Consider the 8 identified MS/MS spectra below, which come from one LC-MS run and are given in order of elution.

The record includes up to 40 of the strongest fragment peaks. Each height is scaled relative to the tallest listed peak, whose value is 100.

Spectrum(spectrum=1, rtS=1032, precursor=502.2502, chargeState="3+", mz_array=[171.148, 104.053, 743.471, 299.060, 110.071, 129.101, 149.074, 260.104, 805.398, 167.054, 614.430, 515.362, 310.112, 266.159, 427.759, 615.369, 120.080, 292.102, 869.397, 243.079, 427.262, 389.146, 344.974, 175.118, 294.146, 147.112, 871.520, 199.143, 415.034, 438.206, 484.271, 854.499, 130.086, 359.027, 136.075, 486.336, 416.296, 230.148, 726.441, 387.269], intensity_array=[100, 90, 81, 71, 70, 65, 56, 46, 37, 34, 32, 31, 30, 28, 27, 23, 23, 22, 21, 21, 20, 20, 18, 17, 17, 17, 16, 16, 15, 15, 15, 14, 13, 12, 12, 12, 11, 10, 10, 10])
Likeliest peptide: VVGDHKPTFTEM(+15.99)K - very likely
Modifications: oxidation on M12 | Calculated mass: 1503.7392 Da | Protein match: Putative regulatory protein FmdB zinc ribbon domain-containing protein (NITMOv2_1099, A0A0K2G9B5) | Protein positions: 49-61 | Precursor neutral mass: 1503.729 Da
Fragment ions:
m/z 147.112: y1
m/z 294.146: y2
m/z 869.397: y7
m/z 199.143: b2
m/z 129.101: y1-H2O
m/z 130.086: y1-NH3
m/z 230.148: y2-CH4SO
m/z 171.148: a2
m/z 310.112: internal-GDH
m/z 438.206: internal-GDHK
m/z 104.053: imm(M)
m/z 110.071: imm(H)
m/z 120.080: imm(F)

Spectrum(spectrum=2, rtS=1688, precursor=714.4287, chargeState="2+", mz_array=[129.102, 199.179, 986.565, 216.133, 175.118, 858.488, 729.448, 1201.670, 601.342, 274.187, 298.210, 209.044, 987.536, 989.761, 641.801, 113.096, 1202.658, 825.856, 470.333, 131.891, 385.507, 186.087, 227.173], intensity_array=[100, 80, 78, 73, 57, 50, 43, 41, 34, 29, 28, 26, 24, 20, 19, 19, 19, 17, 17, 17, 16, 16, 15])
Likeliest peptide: LISKQEAEIIKR - very likely
Modifications: none | Calculated mass: 1426.8508 Da | Protein match: ATP citrate lyase, alpha subunit (aclA, A0A0K2G940) | Protein positions: 396-407 | Precursor neutral mass: 1426.843 Da
Fragment ions:
m/z 175.118: y1
m/z 729.448: y6
m/z 858.488: y7
m/z 986.565: y8
m/z 1201.670: y10
m/z 601.342: y10++
m/z 227.173: b2
m/z 199.179: a2
m/z 216.133: internal-SK

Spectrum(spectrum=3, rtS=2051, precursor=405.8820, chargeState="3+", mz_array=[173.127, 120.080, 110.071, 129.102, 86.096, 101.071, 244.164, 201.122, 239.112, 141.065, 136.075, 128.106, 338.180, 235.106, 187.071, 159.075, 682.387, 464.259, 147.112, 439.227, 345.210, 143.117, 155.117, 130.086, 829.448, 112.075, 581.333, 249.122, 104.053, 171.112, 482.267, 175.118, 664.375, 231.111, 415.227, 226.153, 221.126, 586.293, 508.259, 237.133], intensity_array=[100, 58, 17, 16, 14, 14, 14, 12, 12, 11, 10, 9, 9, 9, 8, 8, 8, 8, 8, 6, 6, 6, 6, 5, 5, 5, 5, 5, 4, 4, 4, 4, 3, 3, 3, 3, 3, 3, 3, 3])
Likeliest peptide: TVADFTVHTPK - near certain
Modifications: none | Calculated mass: 1214.6295 Da | Protein match: IPT/TIG domain-containing protein (NITMOv2_2480, A0A0K2GD69) | Protein positions: 284-294 | Precursor neutral mass: 1214.624 Da
Fragment ions:
m/z 147.112: y1
m/z 244.164: y2
m/z 345.210: y3
m/z 482.267: y4
m/z 581.333: y5
m/z 682.387: y6
m/z 829.448: y7
m/z 415.227: y7++
m/z 508.259: y9++
m/z 201.122: b2
m/z 129.102: y1-H2O
m/z 130.086: y1-NH3
m/z 226.153: y2-H2O
m/z 464.259: y4-H2O
m/z 664.375: y6-H2O
m/z 173.127: a2
m/z 143.117: internal-VA-CO
m/z 159.075: internal-AD-CO
m/z 171.112: internal-VA
m/z 187.071: internal-AD
m/z 221.126: internal-FT-CO
m/z 231.111: internal-FT-H2O
m/z 237.133: internal-VH
m/z 239.112: internal-HT
m/z 249.122: internal-FT
m/z 338.180: internal-TVH
m/z 439.227: internal-TVHT
m/z 110.071: imm(H)
m/z 120.080: imm(F)

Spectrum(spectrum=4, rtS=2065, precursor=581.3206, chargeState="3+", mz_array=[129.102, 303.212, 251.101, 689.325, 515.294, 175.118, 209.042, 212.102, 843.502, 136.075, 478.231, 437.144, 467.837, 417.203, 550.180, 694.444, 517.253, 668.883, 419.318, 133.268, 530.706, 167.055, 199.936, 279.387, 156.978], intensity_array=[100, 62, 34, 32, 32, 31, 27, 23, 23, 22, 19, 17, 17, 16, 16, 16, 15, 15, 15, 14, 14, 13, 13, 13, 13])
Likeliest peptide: DYKAPNPISLKPDKR - very likely
Modifications: none | Calculated mass: 1740.9523 Da | Protein match: Trigger factor (tig, A0A0K2G6S9) | Protein positions: 123-137 | Precursor neutral mass: 1740.940 Da
Fragment ions:
m/z 175.118: y1
m/z 303.212: y2
m/z 515.294: y4
m/z 843.502: y7
m/z 478.231: b4
m/z 689.325: b6
m/z 251.101: a2
m/z 212.102: internal-PN
m/z 136.075: imm(Y)

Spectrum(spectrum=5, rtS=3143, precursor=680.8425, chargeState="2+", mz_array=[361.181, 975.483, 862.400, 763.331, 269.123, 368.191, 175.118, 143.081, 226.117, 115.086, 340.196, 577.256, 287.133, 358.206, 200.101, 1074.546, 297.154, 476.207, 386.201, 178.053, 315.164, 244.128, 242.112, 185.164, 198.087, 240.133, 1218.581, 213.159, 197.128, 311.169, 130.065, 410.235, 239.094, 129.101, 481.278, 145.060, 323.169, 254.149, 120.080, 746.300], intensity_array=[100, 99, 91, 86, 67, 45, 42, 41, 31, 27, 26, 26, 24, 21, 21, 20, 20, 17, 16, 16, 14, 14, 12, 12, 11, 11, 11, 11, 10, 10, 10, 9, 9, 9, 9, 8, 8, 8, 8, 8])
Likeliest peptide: AAGSVIVWTDGER - near certain
Modifications: none | Calculated mass: 1359.6783 Da | Protein match: Phosphopentomutase (NITMOv2_2483, A0A0K2GD63) | Protein positions: 143-155 | Precursor neutral mass: 1359.670 Da
Fragment ions:
m/z 175.118: y1
m/z 361.181: y3
m/z 476.207: y4
m/z 577.256: y5
m/z 763.331: y6
m/z 862.400: y7
m/z 975.483: y8
m/z 1074.546: y9
m/z 143.081: b2
m/z 200.101: b3
m/z 287.133: b4
m/z 386.201: b5
m/z 746.300: y6-NH3
m/z 269.123: b4-H2O
m/z 368.191: b5-H2O
m/z 481.278: b6-H2O
m/z 115.086: a2
m/z 358.206: a5
m/z 145.060: internal-GS
m/z 185.164: internal-VI-CO
m/z 213.159: internal-VI
m/z 226.117: internal-GSV-H2O
m/z 244.128: internal-GSV
m/z 315.164: internal-AGSV

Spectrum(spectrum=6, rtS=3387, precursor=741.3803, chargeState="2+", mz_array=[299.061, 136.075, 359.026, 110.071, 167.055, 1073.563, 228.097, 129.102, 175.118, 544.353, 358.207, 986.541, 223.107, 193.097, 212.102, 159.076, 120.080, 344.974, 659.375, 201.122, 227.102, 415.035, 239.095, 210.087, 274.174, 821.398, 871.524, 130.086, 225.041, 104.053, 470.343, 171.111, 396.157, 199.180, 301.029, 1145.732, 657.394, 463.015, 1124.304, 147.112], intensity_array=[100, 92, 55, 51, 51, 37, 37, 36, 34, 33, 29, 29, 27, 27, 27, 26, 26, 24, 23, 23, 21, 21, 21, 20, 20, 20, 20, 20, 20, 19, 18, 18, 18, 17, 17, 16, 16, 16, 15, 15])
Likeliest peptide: ASSYSDLVDQLRK - very likely
Modifications: none | Calculated mass: 1480.7522 Da | Protein match: Putative ABC transporter, auxiliary component, ATP-dependent toluene efflux transporter (NITMOv2_0724, A0A0K2G898) | Protein positions: 198-210 | Precursor neutral mass: 1480.746 Da
Fragment ions:
m/z 147.112: y1
m/z 544.353: y4
m/z 659.375: y5
m/z 871.524: y7
m/z 986.541: y8
m/z 159.076: b2
m/z 129.102: y1-H2O
m/z 130.086: y1-NH3
m/z 228.097: b3-H2O
m/z 136.075: imm(Y)

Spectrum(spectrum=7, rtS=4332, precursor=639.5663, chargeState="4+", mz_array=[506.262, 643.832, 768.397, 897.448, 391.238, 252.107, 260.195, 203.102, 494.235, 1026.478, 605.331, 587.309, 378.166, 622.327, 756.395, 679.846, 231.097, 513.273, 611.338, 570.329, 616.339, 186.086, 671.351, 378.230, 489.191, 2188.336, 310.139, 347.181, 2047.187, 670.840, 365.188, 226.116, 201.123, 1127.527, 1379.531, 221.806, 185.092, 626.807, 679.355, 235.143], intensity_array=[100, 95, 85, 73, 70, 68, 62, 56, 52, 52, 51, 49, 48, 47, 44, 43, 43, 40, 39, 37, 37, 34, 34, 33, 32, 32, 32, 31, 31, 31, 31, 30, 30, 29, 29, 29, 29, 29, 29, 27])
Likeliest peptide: VRADKNVNAGFNAATEEYVDMIK - near certain
Modifications: none | Calculated mass: 2554.2486 Da | Protein match: Chaperonin GroEL (groEL, A0A0K2G9S5) | Protein positions: 467-489 | Precursor neutral mass: 2554.236 Da
Fragment ions:
m/z 260.195: y2
m/z 391.238: y3
m/z 506.262: y4
m/z 605.331: y5
m/z 768.397: y6
m/z 897.448: y7
m/z 1026.478: y8
m/z 1127.527: y9
m/z 570.329: b5
m/z 513.273: b10++
m/z 643.832: b12++
m/z 679.355: b13++
m/z 670.840: b13-NH3++
m/z 756.395: b15-H2O++
m/z 186.086: internal-NA
m/z 203.102: internal-TE-CO
m/z 231.097: internal-TE
m/z 378.166: internal-YVD

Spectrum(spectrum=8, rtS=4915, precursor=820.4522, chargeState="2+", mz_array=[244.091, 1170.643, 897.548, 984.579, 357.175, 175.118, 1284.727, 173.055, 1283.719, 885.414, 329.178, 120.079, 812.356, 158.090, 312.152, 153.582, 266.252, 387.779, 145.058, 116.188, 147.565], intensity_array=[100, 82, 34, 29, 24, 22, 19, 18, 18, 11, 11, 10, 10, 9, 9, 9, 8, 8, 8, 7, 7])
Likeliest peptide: DGALIGESPALTQVLR - very likely
Modifications: none | Calculated mass: 1638.8941 Da | Protein match: DNA-binding protein Fis / transcriptional regulator, Fis family (NITMOv2_0458, A0A0K2G7P6) | Protein positions: 326-341 | Precursor neutral mass: 1638.890 Da
Fragment ions:
m/z 175.118: y1
m/z 897.548: y8
m/z 984.579: y9
m/z 1170.643: y11
m/z 1283.719: y12
m/z 173.055: b2
m/z 244.091: b3
m/z 357.175: b4
m/z 158.090: y1-NH3
m/z 145.058: a2
m/z 329.178: a4
m/z 1284.727: y12 M+1

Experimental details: This sample is of Nitrospira moscoviensis origin. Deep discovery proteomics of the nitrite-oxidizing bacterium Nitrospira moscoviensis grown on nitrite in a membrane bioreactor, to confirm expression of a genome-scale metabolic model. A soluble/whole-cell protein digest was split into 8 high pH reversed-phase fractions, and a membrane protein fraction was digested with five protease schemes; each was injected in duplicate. The sample: run type: fraction series; strain: M-1; genome: NZ_CP011801.1; material: cells; medium: NOB mineral salts medium with nitrite; setting: membrane bioreactor, steady state; extract: soluble protein fraction, high pH reversed-phase fractionated; fraction: high pH fraction 4. Proteolysis: trypsin. What were the spectra measured on? Q Exactive.